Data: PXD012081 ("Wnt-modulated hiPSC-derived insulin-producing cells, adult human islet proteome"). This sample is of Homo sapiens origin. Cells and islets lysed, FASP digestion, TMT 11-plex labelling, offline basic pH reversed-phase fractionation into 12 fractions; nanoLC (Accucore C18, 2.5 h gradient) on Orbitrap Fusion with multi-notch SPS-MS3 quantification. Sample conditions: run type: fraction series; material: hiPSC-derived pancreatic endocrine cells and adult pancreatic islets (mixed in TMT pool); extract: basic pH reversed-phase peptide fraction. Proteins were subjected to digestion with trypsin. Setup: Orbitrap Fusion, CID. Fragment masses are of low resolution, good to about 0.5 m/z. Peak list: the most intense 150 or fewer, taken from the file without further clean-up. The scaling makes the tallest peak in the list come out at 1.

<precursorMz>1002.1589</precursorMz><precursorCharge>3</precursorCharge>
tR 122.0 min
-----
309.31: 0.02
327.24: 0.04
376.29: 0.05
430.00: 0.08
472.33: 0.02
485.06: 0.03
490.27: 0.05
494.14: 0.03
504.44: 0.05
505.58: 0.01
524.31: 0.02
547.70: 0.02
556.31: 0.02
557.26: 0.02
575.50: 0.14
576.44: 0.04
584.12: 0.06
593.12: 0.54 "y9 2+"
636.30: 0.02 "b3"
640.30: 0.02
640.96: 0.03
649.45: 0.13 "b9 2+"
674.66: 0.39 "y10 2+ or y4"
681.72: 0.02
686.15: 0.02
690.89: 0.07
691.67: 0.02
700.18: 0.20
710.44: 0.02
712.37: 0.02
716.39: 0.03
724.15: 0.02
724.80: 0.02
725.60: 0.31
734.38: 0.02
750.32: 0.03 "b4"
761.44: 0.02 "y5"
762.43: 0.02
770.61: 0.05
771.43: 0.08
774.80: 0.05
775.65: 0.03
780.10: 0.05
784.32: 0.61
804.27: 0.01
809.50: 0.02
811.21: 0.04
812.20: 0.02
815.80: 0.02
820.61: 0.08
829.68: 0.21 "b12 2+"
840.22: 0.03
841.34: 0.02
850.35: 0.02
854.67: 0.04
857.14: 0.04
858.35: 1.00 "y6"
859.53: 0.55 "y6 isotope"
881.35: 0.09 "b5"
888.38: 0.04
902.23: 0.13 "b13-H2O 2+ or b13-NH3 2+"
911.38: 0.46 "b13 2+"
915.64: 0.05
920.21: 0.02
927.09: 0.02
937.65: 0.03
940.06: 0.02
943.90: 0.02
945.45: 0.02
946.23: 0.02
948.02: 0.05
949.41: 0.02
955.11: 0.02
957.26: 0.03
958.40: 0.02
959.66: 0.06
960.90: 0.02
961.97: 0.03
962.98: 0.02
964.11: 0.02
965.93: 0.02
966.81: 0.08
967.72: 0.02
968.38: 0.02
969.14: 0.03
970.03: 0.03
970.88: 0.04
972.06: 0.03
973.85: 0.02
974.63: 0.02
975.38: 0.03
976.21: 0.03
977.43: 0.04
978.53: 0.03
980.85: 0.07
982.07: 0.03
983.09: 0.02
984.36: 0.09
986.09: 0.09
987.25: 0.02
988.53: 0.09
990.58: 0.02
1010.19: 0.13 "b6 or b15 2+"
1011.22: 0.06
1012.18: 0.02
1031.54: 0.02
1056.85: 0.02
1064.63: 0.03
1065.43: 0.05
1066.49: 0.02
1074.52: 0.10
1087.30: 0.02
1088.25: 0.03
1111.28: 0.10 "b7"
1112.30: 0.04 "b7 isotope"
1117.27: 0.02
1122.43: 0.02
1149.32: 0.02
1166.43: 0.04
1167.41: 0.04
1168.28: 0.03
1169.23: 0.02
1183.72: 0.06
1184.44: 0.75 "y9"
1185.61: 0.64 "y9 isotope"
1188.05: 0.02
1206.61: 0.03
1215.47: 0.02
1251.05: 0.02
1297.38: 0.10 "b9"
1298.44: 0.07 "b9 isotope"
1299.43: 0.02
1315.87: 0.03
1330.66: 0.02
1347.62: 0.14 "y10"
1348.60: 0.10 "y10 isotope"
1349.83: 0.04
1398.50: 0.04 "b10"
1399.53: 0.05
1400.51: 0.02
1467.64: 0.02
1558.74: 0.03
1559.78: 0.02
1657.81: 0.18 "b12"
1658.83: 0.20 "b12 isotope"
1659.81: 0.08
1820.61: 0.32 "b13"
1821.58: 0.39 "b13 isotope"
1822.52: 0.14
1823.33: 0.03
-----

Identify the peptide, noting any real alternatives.
1. [+229.1629]-VFC[+57.0215]NMETGETC[+57.0215]VYPTQPSVAQK[+229.1629]: 99%

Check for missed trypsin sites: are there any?
Zero missed sites.

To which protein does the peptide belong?
Collagen alpha-1(I) chain (COL1A1, P02452), residues 1289 to 1310.